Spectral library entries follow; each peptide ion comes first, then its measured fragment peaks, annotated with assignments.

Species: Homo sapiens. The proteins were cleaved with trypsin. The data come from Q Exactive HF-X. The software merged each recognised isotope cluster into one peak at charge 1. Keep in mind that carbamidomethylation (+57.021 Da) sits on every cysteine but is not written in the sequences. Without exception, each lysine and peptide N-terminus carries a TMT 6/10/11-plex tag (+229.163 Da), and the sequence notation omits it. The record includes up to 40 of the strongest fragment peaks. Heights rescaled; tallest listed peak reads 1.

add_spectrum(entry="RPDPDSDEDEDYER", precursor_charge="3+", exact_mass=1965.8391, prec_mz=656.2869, mz_values=[102.06, 112.09, 136.08, 158.09, 175.12, 193.64, 213.09, 214.64, 227.07, 230.17, 245.08, 250.68, 269.13, 272.17, 293.11, 299.18, 344.25, 369.25, 415.15, 441.23, 444.23, 467.23, 526.37, 581.33, 582.25, 598.35, 711.30, 810.43, 826.32, 955.37, 956.37, 977.42, 1012.49, 1141.54, 1157.43, 1256.56, 1370.51, 1385.61, 1482.62, 1500.63], intensity_values=[0.027, 0.012, 0.056, 0.013, 0.131, 0.023, 0.027, 0.073, 0.014, 0.030, 0.018, 0.022, 0.012, 0.132, 0.014, 0.012, 0.023, 0.049, 0.017, 0.016, 0.018, 0.127, 0.263, 0.082, 0.023, 1.000, 0.056, 0.100, 0.042, 0.016, 0.026, 0.026, 0.048, 0.011, 0.057, 0.042, 0.097, 0.013, 0.020, 0.048], annotation=["Imm-E", "Imm-R-NH3", "Imm-Y", "y1-NH3+", "y1+", "b1++", "internal-PD", "", "internal-DE-H2O", "whole tag", "internal-DE", "", "", "", "internal-YE", "", "", "", "internal-DPDS", "", "", "y3+", "", "b3-NH3+", "y4+", "b3+", "y5+", "b5+", "y6+", "y7+", "", "", "b7+", "b8+", "y9+", "b9+", "", "b10+", "b11-H2O+", "b11+"])
Conf.: firm

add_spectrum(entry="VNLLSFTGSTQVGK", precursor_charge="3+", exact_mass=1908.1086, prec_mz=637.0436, mz_values=[110.07, 120.08, 141.10, 169.10, 169.13, 186.12, 197.13, 214.12, 230.17, 262.12, 316.17, 329.24, 333.16, 361.19, 376.28, 430.21, 433.30, 443.28, 490.32, 501.28, 528.37, 529.28, 532.37, 547.34, 556.37, 618.38, 643.40, 660.43, 669.45, 738.47, 755.44, 756.48, 885.54, 899.49, 903.55, 956.51, 1004.60, 1053.53, 1070.56, 1183.64], intensity_values=[0.252, 0.705, 0.401, 0.545, 0.689, 0.103, 0.199, 0.103, 0.495, 0.280, 0.183, 0.087, 0.107, 0.107, 0.278, 0.251, 1.000, 0.204, 0.084, 0.095, 0.120, 0.127, 0.475, 0.492, 0.437, 0.448, 0.103, 0.107, 0.410, 0.341, 0.233, 0.447, 0.081, 0.082, 0.097, 0.256, 0.094, 0.110, 0.383, 0.261], annotation=["", "Imm-F", "", "", "", "", "", "", "whole tag", "", "", "b1+", "", "", "y1+", "", "y2+", "b2+", "", "", "a3+", "", "y3+", "", "b3+", "", "y4-NH3+", "y4+", "b4+", "b5-H2O+", "", "b5+", "b6-H2O+", "", "b6+", "", "b7+", "", "", ""])
Conf.: firm

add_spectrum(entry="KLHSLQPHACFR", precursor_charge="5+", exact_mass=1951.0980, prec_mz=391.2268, mz_values=[101.07, 110.07, 120.08, 137.04, 173.13, 175.12, 207.12, 208.11, 230.17, 235.12, 305.16, 322.19, 482.22, 553.26, 559.43, 587.43, 672.52, 690.32, 700.51, 787.37, 809.58, 837.57, 855.58, 878.60, 896.61, 898.40, 906.59, 924.60, 991.68, 1009.69, 1019.68, 1036.70, 1037.69, 1054.72, 1116.43, 1147.74, 1165.75, 1172.72, 1353.85, 1371.87], intensity_values=[0.141, 1.000, 0.071, 0.054, 0.190, 0.154, 0.138, 0.065, 0.145, 0.113, 0.067, 0.131, 0.238, 0.513, 0.297, 0.523, 0.632, 0.425, 0.614, 0.382, 0.484, 0.351, 0.061, 0.047, 0.143, 0.132, 0.165, 0.385, 0.346, 0.131, 0.103, 0.054, 0.156, 0.058, 0.115, 0.118, 0.134, 0.057, 0.220, 0.071], annotation=["Imm-Q", "Imm-H", "Imm-F", "", "", "y1+", "internal-PH-CO", "", "whole tag", "internal-PH", "y2-NH3+", "y2+", "y3+", "y4+", "a1+", "b1+", "a2+", "y5+", "b2+", "y6+", "a3+", "b3+", "", "", "a4+", "y7-NH3+", "b4-H2O+", "b4+", "", "a5+", "b5-H2O+", "", "b5+", "", "", "b6-H2O+", "b6+", "", "", ""])
Conf.: firm

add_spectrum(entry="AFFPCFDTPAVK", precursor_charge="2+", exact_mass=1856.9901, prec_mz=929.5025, mz_values=[101.07, 102.06, 104.05, 110.07, 120.08, 136.08, 169.10, 173.15, 175.12, 176.16, 183.15, 186.15, 188.16, 211.14, 230.10, 230.17, 248.18, 258.09, 273.21, 301.21, 376.28, 405.16, 414.29, 420.28, 448.28, 475.35, 520.19, 567.35, 595.35, 607.34, 624.43, 643.44, 737.51, 744.48, 859.51, 1006.58, 1114.53, 1216.57, 1263.66, 1859.00], intensity_values=[0.051, 0.054, 0.050, 0.189, 0.184, 0.116, 0.041, 0.068, 0.075, 0.055, 0.045, 0.054, 0.064, 0.051, 0.039, 1.000, 0.063, 0.135, 0.206, 0.578, 0.482, 0.055, 0.052, 0.187, 0.681, 0.144, 0.112, 0.254, 0.412, 0.040, 0.051, 0.445, 0.041, 0.209, 0.048, 0.040, 0.138, 0.043, 0.157, 0.128], annotation=["", "", "", "", "Imm-F", "", "internal-PA", "", "", "", "", "", "", "", "internal-PC-CO", "whole tag", "", "internal-PC", "a1+", "b1+", "y1+", "internal-FPC", "", "a2+", "b2+", "y2+", "internal-PCFD", "a3+", "b3+", "", "", "y4+", "", "y5+", "y6+", "y7+", "b7+", "", "y9+", ""])
Conf.: firm